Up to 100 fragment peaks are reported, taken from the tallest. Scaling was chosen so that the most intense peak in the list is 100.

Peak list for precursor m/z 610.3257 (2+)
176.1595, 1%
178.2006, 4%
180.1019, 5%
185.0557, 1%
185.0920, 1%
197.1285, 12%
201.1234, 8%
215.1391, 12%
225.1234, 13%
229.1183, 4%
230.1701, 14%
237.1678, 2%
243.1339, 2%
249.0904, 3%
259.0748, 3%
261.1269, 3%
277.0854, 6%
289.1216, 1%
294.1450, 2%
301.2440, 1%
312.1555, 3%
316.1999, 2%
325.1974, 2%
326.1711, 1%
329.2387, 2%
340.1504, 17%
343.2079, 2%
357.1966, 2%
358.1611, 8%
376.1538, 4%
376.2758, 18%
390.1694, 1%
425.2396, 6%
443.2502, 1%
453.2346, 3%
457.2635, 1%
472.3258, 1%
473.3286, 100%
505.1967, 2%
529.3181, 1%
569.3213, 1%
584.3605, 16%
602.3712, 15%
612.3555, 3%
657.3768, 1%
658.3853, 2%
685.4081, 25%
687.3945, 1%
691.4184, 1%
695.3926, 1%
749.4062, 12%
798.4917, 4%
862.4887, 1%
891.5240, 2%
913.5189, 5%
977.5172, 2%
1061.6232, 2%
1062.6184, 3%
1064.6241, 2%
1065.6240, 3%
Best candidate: ELDIM[Oxidation]EPK[TMT6plex] 99%
Formula: C50[13C]4H91N10[15N]O18S
Error: -0.0 ppm
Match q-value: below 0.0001
Protein match: 26S proteasome non-ATPase regulatory subunit 2 (Psmd2, Q8VDM4)
Organism: Mus musculus
Neutral mass: 1218.637 Da
Assigned peaks:
ion	m/z
y1	376.2758
y2	473.3286
y3	602.3712
y4	749.4062
y5	862.4887
y6	977.5172
b2	243.1339
b3	358.1611
y3-H2O	584.3605
y4-CH4SO	685.4081
y5-CH4SO	798.4917
y6-CH4SO	913.5189
b2-H2O	225.1234
b3-H2O	340.1504
b4-H2O	453.2346
a2	215.1391
internal LD-CO	201.1234
internal LD	229.1183
internal M[Oxidation]E-CO	249.0904
internal M[Oxidation]E-H2O	259.0748
internal IM[Oxidation]	261.1269
internal M[Oxidation]E	277.0854
internal DIM[Oxidation]	376.1538
internal IM[Oxidation]E	390.1694
internal DIM[Oxidation]E	505.1967
whole tag	230.1701

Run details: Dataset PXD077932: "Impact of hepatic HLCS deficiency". Sample: Mus musculus. The sample: run type: fraction series; material: liver; genotype: Hlcs floxed; time: 24 h fasted; tmt mix: eGFP-injected control and iCre-injected Hlcs liver knockout; fraction: 13. Proteolysis: trypsin. The spectra come from Orbitrap Fusion Lumos, and fragmentation was by HCD.